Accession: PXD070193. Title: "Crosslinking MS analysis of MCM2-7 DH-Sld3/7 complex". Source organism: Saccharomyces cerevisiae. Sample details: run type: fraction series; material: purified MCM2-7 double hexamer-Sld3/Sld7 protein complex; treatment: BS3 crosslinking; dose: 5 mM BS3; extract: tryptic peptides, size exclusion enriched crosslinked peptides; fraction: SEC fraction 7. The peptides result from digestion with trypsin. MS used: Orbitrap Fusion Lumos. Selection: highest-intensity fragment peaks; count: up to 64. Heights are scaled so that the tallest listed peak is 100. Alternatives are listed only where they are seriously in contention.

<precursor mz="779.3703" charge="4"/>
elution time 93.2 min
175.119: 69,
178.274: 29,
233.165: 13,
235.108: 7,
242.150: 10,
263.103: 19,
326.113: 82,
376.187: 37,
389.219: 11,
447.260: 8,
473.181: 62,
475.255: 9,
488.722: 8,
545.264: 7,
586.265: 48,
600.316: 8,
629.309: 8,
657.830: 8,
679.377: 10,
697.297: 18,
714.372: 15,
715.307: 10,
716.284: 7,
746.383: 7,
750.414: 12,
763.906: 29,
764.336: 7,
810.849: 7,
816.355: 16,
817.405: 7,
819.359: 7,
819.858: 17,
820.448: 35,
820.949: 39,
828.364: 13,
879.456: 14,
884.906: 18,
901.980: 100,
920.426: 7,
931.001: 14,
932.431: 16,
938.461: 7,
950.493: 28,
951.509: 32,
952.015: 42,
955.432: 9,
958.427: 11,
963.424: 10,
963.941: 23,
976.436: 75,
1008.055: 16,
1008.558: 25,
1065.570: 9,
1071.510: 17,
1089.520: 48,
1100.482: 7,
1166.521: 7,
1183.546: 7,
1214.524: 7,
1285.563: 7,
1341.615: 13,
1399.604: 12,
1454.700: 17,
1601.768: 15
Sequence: FLQGTQADDLVSAIQQNANHFTELFC(triox)R
Probability: 90%
Modifications: trioxidation on C26 | Chemical formula: C134H204N38O46S | Precursor mass error: +0.3 ppm | Matched intensity: 49% | Organism: Saccharomyces cerevisiae | Order taken from the database: F1-Q3, G4-A7
Matched peaks: y_1 (175.119), a_2 (233.165), internal-LQ (242.150), y_2 (326.113), b_3 (389.219), y_3 (473.181), y_4 (586.265), y_5-H2O (697.297), y_5 (715.307), b_7 (746.383), y_12^2 (764.336), y_6 (816.355), y_13-H2O^2 (819.359), y_13-NH3^2 (819.858), y_13^2 (828.364), y_14^2 (884.906), y_15^2 (920.426), y_16-NH3^2 (955.432), b_9-H2O (958.427), y_7 (963.424), y_16^2 (963.941), b_9 (976.436), b_10-H2O (1071.510), b_10 (1089.520), y_8 (1100.482), y_9 (1214.524), y_10 (1285.563), y_11 (1399.604)